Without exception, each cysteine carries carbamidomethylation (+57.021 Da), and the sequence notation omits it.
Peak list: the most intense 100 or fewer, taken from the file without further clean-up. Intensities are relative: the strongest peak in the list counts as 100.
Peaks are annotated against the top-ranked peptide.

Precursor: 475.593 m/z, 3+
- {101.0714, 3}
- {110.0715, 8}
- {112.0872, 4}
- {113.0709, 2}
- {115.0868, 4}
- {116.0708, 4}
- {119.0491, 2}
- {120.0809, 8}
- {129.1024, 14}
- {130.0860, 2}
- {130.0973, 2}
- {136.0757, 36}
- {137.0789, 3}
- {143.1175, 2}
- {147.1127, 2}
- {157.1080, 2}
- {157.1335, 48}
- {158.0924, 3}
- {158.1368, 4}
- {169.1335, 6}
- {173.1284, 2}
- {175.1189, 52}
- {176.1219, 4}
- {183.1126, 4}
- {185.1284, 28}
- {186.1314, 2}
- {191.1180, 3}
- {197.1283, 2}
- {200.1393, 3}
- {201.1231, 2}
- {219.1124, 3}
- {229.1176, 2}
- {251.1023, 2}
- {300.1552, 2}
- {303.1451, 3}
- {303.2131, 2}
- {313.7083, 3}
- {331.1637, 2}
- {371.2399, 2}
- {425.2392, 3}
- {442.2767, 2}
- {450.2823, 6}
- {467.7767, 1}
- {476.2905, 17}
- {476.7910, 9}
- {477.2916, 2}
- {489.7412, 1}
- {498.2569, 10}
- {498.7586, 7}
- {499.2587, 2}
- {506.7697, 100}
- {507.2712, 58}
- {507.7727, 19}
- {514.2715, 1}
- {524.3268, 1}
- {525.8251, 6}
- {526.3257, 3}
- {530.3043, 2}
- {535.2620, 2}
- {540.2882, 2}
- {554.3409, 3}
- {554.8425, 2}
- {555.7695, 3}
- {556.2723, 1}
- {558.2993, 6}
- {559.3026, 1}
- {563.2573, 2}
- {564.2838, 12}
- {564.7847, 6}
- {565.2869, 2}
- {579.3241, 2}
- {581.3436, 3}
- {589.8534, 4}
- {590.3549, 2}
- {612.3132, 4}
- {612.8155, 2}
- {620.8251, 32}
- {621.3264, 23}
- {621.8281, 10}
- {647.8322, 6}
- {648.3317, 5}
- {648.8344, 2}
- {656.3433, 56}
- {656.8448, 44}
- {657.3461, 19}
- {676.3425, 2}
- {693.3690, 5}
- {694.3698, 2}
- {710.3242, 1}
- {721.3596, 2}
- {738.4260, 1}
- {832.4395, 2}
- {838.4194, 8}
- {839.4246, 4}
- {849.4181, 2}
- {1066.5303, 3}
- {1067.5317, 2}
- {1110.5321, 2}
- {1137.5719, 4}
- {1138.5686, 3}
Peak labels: 112.09 = imm(R-NH3); 120.08 = imm(F); 136.08 = imm(Y); 137.08 = imm(Y) iso1; 157.11 = y1-H2O; 157.13 = a2; 158.09 = y1-NH3; 158.14 = a2 iso1; 175.12 = y1; 176.12 = y1 iso1; 185.13 = b2; 186.13 = b2 iso1; 201.12 = internal LD-CO; 229.12 = internal LD; 300.16 = internal ALD; 303.21 = y2; 425.24 = y6++; 450.28 = y3; 498.26 = y7-NH3++; 498.76 = y7-NH3++ iso1; 499.26 = y7-NH3++ iso2; 506.77 = y7++; 507.27 = y7++ iso1; 507.77 = y7++ iso2; 555.77 = y8-NH3++; 556.27 = y8-NH3++ iso1; 563.26 = internal YRNE; 564.28 = y8++; 564.78 = y8++ iso1; 565.29 = y8++ iso2; 579.32 = y4; 612.31 = y9-NH3++; 612.82 = y9-NH3++ iso1; 620.83 = y9++; 621.33 = y9++ iso1; 621.83 = y9++ iso2; 647.83 = y10-NH3++; 648.33 = y10-NH3++ iso1; 648.83 = y10-NH3++ iso2; 656.34 = y10++; 656.84 = y10++ iso1; 657.35 = y10++ iso2; 676.34 = y5-NH3; 693.37 = y5; 694.37 = y5 iso1; 832.44 = y6-NH3; 1110.53 = y8-NH3
Top candidate: IALDYRNEFKR [0.99]
Monoisotopic mass: 1423.7572 Da; Explained intensity: 78%; Cleavages seen: 10 of 10; Protein: 2-oxoglutarate dehydrogenase E1 component (sucA, B6EHV4); Species: Aliivibrio salmonicida; Neutral mass: 1423.757 Da
Looks chimeric with: RVGGSTYQVPVEVRPVR (4+, m/z 475.52): 371.24 = y3; 558.30 = b6; 721.36 = b7; 849.42 = b8

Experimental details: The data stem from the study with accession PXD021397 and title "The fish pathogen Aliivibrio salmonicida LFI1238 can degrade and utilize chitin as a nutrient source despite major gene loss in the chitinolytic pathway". This one is from Aliivibrio salmonicida LFI1238. The sample: strain: LFI1238; medium: minimal medium with 1% beta-chitin as sole carbon source; time: mid-exponential phase. Protease: trypsin. Run on Q Exactive, fragmented with HCD.